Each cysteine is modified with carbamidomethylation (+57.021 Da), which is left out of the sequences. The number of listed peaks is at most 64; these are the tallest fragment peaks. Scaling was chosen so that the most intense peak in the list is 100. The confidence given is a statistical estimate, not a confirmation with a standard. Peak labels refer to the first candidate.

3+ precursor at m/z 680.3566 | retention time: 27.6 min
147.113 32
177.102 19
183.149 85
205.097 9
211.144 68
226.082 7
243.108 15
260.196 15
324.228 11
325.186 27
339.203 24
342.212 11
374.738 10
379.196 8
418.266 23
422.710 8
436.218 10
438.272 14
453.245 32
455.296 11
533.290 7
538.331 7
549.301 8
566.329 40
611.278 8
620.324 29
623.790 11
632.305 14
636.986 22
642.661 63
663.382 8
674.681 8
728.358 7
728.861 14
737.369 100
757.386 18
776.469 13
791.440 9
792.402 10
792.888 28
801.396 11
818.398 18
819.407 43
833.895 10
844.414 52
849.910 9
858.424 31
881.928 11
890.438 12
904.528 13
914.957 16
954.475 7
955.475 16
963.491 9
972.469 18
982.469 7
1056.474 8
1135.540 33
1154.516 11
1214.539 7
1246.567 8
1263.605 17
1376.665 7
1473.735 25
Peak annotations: 147.113 (y1+); 260.196 (y2+); 418.266 (y4+); 533.290 (y5+); 620.324 (y6+); 757.386 (y7+); 379.196 (y7++); 844.414 (y8+); 422.710 (y8++); 972.469 (y9+); 1135.540 (y10+); 1263.605 (y11+); 632.305 (y11++); 1376.665 (y12+); 1473.735 (y13+); 737.369 (y13++); 801.396 (y14++); 858.424 (y15++); 914.957 (y16++); 963.491 (y17++); 642.661 (y17+++); 211.144 (b2+); 324.228 (b3+); 438.272 (b4+); 566.329 (b5+); 663.382 (b6+); 776.469 (b7+); 904.528 (b8+); 890.438 (b16++); 954.475 (y9-H2O+); 1246.567 (y11-NH3+); 623.790 (y11-NH3++); 728.358 (y13-H2O++); 728.861 (y13-NH3++); 792.402 (y14-H2O++); 792.888 (y14-NH3++); 849.910 (y15-NH3++); 549.301 (b5-NH3+); 881.928 (b16-NH3++); 183.149 (a2+); 538.331 (a5+); 674.681 (p-NH3+++); 243.108 (int NQ); 325.186 (int PLN); 339.203 (int QPI); 453.245 (int PLNQ)
Leading candidate: LPLNQPIQYQSHSDSAIK
Match confidence: near certain, 99%
Calculated monoisotopic mass: 2038.0484 Da
Mass error: -0.2 ppm
Cleavages seen: 16 of 17
Source protein: eIF-4F 25 kDa subunit (NEZAVI_LOCUS10797, A0A9P0HHI8)
Position in protein: 184-201
Protein's organism: Nezara viridula
Neutral mass: 2038.048 Da
Order taken from the database: S15-A16

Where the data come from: Sample: Nezara viridula. Peptides were produced with trypsin as the protease. The instrument in this experiment was Q Exactive Plus.